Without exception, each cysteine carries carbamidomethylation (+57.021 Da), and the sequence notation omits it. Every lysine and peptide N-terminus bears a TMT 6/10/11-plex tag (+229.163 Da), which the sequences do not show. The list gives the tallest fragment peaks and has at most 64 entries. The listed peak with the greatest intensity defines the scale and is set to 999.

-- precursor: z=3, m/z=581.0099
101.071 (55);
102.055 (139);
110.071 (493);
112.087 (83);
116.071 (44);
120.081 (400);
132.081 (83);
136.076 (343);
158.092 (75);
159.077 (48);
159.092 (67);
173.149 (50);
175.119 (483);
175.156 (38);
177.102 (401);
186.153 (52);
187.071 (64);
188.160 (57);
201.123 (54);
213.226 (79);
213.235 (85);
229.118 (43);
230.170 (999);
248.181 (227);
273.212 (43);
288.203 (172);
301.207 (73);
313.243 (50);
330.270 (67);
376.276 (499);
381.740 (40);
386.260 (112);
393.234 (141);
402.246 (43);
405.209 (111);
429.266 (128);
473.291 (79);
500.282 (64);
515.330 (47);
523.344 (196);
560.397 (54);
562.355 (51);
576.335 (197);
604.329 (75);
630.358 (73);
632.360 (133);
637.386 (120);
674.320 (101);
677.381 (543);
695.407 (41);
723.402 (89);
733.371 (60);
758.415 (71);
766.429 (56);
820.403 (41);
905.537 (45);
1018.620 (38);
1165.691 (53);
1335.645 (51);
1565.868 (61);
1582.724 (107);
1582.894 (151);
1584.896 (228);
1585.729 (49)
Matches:
  AQFFLGTTNKR	almost certain
Formula: C74[13C]8H131N19[15N]2O20
Calculated mass: 1740.0088 Da
Bond coverage: 6 of 10
From protein: Armadillo repeat-containing protein 1 (ARMC1, Q9NVT9)
Taxon: Homo sapiens
Measured neutral mass: 1740.008 Da
Peaks accounted for: 101.071 Q immonium, 112.087 R-NH3 immonium, 120.081 F immonium, 158.092 y1-NH3, 175.119 y1, 230.170 tag ion, 273.212 a1, 301.207 b1, 429.266 b2, 576.335 b3, 695.407 a4, 723.402 b4, 905.537 y6, 1018.620 y7, 1165.691 y8

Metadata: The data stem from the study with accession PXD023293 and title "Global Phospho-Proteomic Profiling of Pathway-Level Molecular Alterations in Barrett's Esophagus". Source organism: Homo sapiens. Conditions of this sample: material: esophageal biopsy; multiplexed: Barrett's esophagus, paired adjacent normal and non-Barrett's control biopsies. enzyme=trypsin. Acquisition instrument: Q Exactive HF-X. Note that fragments of known charge are reported as if singly charged.